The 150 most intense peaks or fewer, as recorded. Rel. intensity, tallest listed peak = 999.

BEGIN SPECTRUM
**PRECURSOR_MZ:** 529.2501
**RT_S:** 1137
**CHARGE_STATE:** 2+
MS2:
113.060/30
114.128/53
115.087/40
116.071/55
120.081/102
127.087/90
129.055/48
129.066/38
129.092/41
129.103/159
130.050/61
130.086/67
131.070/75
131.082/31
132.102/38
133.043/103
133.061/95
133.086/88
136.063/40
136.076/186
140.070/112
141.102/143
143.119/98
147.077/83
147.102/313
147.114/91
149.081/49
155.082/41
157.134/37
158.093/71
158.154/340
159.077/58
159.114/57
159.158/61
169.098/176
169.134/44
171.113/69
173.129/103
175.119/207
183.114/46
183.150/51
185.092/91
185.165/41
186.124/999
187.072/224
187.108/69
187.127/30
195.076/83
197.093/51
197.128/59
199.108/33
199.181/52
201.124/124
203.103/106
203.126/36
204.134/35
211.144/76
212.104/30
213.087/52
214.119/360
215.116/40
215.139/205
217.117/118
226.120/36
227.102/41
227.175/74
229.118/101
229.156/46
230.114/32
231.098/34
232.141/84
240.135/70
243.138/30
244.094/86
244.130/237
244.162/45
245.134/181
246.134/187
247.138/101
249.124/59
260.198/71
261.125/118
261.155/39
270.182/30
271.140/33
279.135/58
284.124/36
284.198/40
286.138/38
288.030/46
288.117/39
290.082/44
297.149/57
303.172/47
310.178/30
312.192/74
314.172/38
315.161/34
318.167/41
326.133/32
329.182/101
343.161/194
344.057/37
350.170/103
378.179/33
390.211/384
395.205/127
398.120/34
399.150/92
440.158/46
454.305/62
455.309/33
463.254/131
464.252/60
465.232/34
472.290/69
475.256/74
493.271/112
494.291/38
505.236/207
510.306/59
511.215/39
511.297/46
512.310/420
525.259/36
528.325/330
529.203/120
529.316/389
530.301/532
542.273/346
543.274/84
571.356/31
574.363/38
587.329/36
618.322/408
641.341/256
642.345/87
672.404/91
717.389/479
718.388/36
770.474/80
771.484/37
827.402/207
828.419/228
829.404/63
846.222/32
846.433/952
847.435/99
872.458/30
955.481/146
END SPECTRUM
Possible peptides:
1) ETGEVFYGR (prob. 0.90)
Monoisotopic mass: 1056.4876 Da
Precursor error: -1.9 ppm
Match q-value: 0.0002
Neutral mass: 1056.486 Da
Stretches of unproven order: E1-T2
Peaks accounted for: Imm-F at 120.081 | Imm-Y at 136.076 | y1-NH3 at 158.093 | y1 at 175.119 | a2 at 203.103 | b2-H2O at 213.087 | y2-NH3 at 215.116 | b2 at 231.098 | y2 at 232.141 | b3 at 288.117 | y3-NH3 at 378.179 | y3 at 395.205 | b4-H2O at 399.150 | y4 at 542.273 | y4 M+1 at 543.274 | y5 at 641.341 | y5 M+1 at 642.345 | y7 at 827.402

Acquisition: Protein digestion was performed with trypsin. Which instrument and fragmentation? Orbitrap Exploris 240 and HCD.